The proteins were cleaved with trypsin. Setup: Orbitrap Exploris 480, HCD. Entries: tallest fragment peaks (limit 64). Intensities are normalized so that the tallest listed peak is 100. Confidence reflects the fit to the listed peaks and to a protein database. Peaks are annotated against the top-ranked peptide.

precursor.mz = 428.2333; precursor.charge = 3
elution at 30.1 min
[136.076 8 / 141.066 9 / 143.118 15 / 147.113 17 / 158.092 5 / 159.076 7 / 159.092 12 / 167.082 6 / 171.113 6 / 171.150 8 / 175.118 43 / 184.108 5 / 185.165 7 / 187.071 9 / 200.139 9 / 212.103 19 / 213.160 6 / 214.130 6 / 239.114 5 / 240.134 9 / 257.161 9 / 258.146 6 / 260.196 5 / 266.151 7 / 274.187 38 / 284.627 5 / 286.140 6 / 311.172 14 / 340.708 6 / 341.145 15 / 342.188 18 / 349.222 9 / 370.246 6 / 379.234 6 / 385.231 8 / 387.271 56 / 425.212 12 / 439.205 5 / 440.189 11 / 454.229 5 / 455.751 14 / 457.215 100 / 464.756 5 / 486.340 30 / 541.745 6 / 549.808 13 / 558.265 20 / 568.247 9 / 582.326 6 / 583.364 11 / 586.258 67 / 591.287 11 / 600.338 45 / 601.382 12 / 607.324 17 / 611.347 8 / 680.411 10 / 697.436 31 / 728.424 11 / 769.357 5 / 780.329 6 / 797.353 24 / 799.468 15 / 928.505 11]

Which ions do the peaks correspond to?
175.118 is y1+, 274.187 is y2+, 387.271 is y3+, 486.340 is y4+, 697.436 is y6+, 349.222 is y6++, 214.130 is b2+, 342.188 is b3+, 457.215 is b4+, 586.258 is b5+, 797.353 is b7+, 158.092 is y1-NH3+, 257.161 is y2-NH3+, 370.246 is y3-NH3+, 680.411 is y6-NH3+, 340.708 is y6-NH3++, 439.205 is b4-H2O+, 440.189 is b4-NH3+, 568.247 is b5-H2O+, 284.627 is b5-H2O++, 780.329 is b7-NH3+, 558.265 is a5+, 769.357 is a7+, 184.108 is internal PN-CO, 185.165 is internal VI-CO, 212.103 is internal PN, 213.160 is internal VI, 311.172 is internal PNV, 341.145 is internal EPN

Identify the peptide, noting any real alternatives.
RGQDEPNVIVR
Confidence: 0.99

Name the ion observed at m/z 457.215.
Peak m/z 457.215 -> b4+: the first 4 residues (RGQD), charge 1+.

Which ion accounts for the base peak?
m/z: 457.215 | Ion: b4+ | Description: the first 4 residues (RGQD), charge 1+

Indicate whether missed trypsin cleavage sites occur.
Number missed: 1, directly after R1.

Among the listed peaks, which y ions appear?
y1, y2, y3, y4 and y6.